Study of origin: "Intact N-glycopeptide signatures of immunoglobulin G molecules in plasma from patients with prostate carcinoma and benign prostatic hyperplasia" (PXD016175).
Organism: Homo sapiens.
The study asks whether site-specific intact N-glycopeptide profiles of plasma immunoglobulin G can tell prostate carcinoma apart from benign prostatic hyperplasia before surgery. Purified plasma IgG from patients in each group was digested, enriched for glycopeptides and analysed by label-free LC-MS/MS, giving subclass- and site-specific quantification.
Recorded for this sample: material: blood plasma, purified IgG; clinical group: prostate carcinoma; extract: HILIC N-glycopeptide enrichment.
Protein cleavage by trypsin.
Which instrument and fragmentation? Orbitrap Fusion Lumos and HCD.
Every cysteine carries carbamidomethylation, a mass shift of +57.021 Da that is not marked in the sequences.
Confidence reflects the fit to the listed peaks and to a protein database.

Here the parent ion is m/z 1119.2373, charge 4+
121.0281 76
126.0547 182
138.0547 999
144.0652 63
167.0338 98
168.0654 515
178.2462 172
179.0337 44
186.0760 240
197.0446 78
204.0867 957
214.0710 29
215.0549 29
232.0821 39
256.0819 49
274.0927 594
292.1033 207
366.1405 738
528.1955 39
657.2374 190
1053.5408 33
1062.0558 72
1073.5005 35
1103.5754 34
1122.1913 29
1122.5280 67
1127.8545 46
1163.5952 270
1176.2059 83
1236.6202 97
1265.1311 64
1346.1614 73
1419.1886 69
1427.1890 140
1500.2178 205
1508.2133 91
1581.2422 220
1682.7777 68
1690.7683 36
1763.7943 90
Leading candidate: not identified